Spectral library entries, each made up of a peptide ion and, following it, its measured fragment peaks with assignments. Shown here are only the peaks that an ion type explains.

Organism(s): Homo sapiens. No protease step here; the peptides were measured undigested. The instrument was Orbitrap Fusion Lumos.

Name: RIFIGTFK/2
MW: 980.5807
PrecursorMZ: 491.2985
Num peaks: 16
120.081 5 Imm-F
129.102 23 y1-18
130.086 3 y1-17
147.113 5 y1
294.180 3 y2
452.248 1 y4
502.349 1 a4
530.344 3 b4
587.366 4 b5
660.418 3 a6
670.404 3 b6-18
688.413 12 b6
807.485 8 a7
825.485 1 y7
835.481 10 b7
981.585 100 p
Match probability: 0.99

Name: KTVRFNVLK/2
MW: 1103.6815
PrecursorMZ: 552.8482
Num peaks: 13
129.102 7 y1-18
130.086 1 y1-17
147.113 3 y1
260.196 2 y2
543.843 2 p-18^2+
746.426 1 b6
817.504 6 a7
845.497 13 b7
875.543 1 y7
930.589 7 a8
958.581 15 b8
976.588 3 y8
1104.686 100 p
Match probability: 0.99